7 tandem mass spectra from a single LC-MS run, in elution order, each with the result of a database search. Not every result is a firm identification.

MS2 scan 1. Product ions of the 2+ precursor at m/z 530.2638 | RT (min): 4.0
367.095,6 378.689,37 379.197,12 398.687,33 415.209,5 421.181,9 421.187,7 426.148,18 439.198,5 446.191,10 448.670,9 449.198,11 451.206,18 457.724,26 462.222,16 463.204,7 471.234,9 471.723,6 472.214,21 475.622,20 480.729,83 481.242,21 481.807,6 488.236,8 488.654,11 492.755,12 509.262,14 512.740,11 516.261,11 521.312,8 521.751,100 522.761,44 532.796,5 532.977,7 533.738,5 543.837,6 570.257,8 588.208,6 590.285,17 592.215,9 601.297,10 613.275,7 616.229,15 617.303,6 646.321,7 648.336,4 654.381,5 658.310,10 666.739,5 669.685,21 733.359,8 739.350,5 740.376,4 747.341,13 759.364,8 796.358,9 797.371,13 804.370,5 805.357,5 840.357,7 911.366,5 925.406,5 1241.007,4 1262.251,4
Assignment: no confident match

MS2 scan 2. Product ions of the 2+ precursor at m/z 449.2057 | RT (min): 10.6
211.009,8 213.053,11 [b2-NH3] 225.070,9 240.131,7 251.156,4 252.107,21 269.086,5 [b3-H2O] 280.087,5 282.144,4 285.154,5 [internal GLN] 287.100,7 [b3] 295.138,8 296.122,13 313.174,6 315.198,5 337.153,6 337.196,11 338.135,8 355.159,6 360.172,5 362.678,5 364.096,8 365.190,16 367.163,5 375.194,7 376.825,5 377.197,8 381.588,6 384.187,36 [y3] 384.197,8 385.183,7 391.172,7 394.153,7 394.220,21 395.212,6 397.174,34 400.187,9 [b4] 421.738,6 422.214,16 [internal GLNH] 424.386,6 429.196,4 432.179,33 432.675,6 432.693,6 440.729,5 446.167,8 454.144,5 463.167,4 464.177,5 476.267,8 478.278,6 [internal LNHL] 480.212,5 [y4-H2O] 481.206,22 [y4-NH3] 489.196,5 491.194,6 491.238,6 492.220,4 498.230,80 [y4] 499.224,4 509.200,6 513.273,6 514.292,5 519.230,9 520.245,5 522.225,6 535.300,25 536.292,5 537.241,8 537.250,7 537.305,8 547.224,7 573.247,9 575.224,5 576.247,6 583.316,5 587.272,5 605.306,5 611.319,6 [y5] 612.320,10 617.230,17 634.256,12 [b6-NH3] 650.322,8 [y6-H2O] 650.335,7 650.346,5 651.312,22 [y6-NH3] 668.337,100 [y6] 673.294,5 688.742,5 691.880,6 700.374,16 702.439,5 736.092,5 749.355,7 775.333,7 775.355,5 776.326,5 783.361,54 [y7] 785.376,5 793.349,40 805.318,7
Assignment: NDGLNHLD
P(correct): 95%
Formula: C36H56N12O15
Calculated mass: 896.3988 Da
Precursor mass error: -2.2 ppm
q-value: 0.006

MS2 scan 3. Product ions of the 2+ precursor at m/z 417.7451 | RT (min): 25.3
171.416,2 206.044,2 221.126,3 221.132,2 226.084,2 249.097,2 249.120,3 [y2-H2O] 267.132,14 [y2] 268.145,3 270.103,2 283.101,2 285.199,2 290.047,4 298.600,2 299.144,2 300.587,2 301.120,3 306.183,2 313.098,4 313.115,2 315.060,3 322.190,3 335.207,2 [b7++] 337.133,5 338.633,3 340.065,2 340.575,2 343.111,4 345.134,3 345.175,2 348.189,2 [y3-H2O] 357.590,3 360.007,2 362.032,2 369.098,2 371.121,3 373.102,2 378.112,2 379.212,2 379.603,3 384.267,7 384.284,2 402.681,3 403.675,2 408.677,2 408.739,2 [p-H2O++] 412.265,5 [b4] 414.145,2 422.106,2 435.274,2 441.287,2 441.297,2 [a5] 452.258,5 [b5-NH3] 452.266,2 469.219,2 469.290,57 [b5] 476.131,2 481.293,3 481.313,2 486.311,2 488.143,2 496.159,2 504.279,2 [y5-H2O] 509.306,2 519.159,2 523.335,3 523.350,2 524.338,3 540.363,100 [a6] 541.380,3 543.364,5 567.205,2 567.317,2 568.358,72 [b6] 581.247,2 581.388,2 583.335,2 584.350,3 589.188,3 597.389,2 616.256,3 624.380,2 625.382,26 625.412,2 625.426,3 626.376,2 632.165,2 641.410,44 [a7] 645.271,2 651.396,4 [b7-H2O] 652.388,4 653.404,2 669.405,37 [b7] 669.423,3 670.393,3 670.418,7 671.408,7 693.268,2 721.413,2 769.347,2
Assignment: RGVVGVTF
P(correct): 70%
Alternative assignments: other - 30%

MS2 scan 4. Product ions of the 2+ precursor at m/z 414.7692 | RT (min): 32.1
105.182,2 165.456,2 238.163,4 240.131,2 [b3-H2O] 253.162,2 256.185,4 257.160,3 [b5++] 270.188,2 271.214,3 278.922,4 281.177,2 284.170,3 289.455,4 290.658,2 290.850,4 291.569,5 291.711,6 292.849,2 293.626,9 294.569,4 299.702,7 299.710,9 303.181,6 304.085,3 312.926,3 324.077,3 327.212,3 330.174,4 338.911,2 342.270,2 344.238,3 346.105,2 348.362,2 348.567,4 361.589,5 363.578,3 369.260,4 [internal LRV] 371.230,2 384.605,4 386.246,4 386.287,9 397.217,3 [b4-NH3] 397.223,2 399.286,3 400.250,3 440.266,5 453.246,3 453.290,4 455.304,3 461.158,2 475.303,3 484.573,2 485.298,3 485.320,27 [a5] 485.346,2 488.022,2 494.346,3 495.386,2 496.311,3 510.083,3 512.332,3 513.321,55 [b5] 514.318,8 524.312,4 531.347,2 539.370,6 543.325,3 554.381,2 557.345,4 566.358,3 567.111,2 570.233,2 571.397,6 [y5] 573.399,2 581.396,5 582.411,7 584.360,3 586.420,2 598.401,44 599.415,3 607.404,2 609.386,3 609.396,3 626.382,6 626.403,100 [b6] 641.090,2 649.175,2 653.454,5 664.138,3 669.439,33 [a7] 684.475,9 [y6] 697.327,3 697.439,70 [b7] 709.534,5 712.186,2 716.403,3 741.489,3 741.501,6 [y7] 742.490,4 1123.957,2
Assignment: SGLRVLAI
P(correct): 95%
Formula: C37H69N11O10
Calculated mass: 827.5229 Da
Precursor mass error: +1.2 ppm
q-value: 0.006
Protein's organism: Mus musculus

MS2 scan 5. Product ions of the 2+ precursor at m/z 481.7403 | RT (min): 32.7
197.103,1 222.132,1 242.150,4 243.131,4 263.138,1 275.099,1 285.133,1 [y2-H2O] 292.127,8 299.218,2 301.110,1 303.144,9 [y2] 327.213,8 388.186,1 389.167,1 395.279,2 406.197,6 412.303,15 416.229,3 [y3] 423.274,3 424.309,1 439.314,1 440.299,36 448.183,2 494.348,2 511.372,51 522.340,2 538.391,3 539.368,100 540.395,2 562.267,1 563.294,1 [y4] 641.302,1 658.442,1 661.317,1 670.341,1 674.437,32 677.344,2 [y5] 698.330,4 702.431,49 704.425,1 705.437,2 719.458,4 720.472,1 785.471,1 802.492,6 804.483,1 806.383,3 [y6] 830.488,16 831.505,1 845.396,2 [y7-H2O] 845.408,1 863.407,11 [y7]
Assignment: VGENFIHF
P(correct): 90%
Formula: C46H63N11O12
Calculated mass: 961.4658 Da
Precursor mass error: +0.3 ppm
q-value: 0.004
Protein's organism: Mus musculus

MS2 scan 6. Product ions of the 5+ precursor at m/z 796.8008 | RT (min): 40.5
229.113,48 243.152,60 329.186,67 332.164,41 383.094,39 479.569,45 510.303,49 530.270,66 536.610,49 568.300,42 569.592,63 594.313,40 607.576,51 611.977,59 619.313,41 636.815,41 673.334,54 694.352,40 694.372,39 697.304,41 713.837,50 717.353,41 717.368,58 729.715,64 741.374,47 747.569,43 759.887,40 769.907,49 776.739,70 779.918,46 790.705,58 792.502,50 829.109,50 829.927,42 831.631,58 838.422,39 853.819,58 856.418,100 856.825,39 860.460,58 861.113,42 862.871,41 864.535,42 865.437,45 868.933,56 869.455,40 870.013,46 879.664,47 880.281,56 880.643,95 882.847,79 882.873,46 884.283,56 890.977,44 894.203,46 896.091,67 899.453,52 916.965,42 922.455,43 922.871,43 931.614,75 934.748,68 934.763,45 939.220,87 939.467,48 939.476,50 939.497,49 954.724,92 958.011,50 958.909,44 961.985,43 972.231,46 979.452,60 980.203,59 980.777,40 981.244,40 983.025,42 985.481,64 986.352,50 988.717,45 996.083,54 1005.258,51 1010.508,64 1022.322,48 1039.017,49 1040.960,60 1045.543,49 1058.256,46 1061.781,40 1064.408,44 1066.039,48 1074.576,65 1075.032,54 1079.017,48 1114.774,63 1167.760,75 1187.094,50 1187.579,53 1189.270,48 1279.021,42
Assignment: unassigned

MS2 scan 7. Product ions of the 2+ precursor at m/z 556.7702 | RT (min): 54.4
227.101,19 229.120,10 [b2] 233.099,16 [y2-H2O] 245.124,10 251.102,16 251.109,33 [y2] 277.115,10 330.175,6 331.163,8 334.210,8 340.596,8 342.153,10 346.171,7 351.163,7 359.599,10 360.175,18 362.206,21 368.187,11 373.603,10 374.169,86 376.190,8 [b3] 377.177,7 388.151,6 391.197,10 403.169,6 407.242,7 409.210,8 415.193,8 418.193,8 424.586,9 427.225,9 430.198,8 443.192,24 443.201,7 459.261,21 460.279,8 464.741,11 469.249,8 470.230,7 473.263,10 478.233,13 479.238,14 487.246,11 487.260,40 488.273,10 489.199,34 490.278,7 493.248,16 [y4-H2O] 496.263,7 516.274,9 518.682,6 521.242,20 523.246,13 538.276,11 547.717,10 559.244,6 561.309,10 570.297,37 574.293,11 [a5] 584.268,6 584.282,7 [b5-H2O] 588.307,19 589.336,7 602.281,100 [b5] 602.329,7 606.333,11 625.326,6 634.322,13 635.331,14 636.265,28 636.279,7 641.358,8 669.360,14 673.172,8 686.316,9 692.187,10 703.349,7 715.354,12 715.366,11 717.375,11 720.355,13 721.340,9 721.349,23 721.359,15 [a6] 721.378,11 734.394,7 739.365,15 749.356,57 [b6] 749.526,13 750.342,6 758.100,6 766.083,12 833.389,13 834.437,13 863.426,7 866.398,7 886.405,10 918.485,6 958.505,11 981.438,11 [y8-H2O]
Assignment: IDFPEFLTM
P(correct): 75%
Alternative assignments: other - 25%

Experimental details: The sample originates from Mus musculus. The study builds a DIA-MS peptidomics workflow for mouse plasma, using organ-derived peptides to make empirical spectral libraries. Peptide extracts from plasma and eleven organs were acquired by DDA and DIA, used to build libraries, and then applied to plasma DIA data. Sample details: material: plasma; extract: endogenous peptide extract. Peptides analyzed as is, no protease digest. Spectra from timsTOF HT.